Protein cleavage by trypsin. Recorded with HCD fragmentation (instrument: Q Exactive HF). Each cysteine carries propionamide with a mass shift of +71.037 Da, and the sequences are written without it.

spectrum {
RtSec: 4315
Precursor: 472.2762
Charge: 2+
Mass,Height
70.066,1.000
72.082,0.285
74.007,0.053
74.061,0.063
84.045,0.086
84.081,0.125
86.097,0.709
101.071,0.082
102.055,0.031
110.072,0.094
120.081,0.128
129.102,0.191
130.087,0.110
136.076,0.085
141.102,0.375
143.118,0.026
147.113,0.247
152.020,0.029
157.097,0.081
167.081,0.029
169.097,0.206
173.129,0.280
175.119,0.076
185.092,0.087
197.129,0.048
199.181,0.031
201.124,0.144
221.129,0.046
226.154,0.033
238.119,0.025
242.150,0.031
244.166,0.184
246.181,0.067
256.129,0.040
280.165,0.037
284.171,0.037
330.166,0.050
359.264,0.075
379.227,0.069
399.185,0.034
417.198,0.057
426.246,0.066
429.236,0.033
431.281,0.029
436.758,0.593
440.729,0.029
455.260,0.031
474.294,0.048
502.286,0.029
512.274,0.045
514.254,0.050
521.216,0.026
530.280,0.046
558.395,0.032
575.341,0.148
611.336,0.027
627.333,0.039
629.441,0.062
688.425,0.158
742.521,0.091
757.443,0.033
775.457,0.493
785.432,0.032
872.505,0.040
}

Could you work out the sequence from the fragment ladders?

Charge 2+ and m/z 472.2762 put the neutral mass of the precursor at 942.538 Da.

In the y series, reading runs from the C-terminus and begins at water plus a proton (19.018):
y1 147.113: +128.095 = K
y2 246.181: +99.068 = V
y3 359.264: +113.083 = L/I
y4 474.294: +115.030 = D
y5 575.341: +101.047 = T
y6 688.425: +113.084 = L/I
y7 775.457: +87.032 = S
y8 872.505: +97.048 = P
Last y ion to MH+: 71.04 = A

b series, read from the N-terminus, beginning at a proton (1.007):
b2 169.097: +168.090 = maybe A + P; order not shown
b3 256.129: +87.032 = S

The peptide comes out as APSLTDLVK, calculated mass 942.539 Da. These steps cannot tell L from I.

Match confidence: very strong
Assignments:
70.066 → imm. P
86.097 → imm. L/I
436.758 → y8^2
775.457 → y7
141.102 → a2
72.082 → imm. V
173.129 → int. SL-CO
147.113 → y1
169.097 → b2
129.102 → y1-H2O
688.425 → y6
575.341 → y5
201.124 → int. SL
84.081 → imm. K-NH3
130.087 → y1-NH3
185.092 → int. PS
157.097 → int. PS-CO
359.264 → y3
379.227 → y7-H2O^2
246.181 → y2
74.061 → imm. T
417.198 → int. SLTD
330.166 → int. LTD
514.254 → int. PSLTD
474.294 → y4
872.505 → y8
256.129 → b3
627.333 → int. PSLTDL
429.236 → int. TDLV
757.443 → y7-H2O
167.081 → int. PS-H2O
238.119 → b3-H2O